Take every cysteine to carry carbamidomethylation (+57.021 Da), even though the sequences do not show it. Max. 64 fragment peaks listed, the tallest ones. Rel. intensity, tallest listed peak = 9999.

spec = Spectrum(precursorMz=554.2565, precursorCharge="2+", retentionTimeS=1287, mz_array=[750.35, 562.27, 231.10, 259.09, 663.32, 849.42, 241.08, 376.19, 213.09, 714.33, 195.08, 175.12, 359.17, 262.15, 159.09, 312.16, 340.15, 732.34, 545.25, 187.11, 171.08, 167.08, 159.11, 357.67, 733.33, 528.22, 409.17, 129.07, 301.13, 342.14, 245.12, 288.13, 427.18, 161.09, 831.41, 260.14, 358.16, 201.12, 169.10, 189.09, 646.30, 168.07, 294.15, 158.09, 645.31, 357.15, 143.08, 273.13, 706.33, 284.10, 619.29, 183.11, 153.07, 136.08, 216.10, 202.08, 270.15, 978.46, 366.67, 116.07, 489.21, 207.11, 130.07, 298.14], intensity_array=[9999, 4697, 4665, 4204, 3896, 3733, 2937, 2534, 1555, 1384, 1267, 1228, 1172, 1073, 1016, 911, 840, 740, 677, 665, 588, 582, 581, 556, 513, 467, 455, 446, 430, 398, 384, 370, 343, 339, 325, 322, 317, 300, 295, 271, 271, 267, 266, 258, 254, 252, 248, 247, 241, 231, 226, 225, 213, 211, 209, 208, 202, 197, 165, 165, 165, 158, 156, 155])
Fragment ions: 175.12 -> y1 | 262.15 -> y2 | 376.19 -> y3 | 562.27 -> y4 | 663.32 -> y5 | 750.35 -> y6 | 849.42 -> y7 | 978.46 -> y8 | 259.09 -> b2 | 358.16 -> b3 | 158.09 -> y1-NH3 | 245.12 -> y2-NH3 | 359.17 -> y3-NH3 | 273.13 -> y4-NH3++ | 645.31 -> y5-H2O | 646.30 -> y5-NH3 | 732.34 -> y6-H2O | 733.33 -> y6-NH3 | 366.67 -> y6-H2O++ | 831.41 -> y7-H2O | 241.08 -> b2-H2O | 340.15 -> b3-H2O | 427.18 -> b4-H2O | 231.10 -> a2 | 545.25 -> p-H2O++ | 159.11 -> int(VS-CO) | 161.09 -> int(ST-CO) | 169.10 -> int(VS-H2O) | 171.08 -> int(ST-H2O) | 187.11 -> int(VS) | 189.09 -> int(ST) | 202.08 -> int(NS) | 260.14 -> int(TW-CO) | 288.13 -> int(TW) | 301.13 -> int(WN) | 489.21 -> int(STWN) | 159.09 -> immonium W
Proposed peptides: {"EEVSTWNSR": "99%"}
Modifications: none | Molecular formula: C46H70N14O18 | Calculated mass: 1106.4993 Da | Precursor mass error: -0.7 ppm | Matched intensity: 81% | Bonds covered: 8 of 8 | Precursor neutral mass: 1106.498 Da

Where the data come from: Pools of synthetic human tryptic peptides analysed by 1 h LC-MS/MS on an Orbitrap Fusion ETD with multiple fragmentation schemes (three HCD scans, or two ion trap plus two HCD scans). Experimental condition: run type: standard. Peptides were fragmented with HCD. Source: synthetic peptides.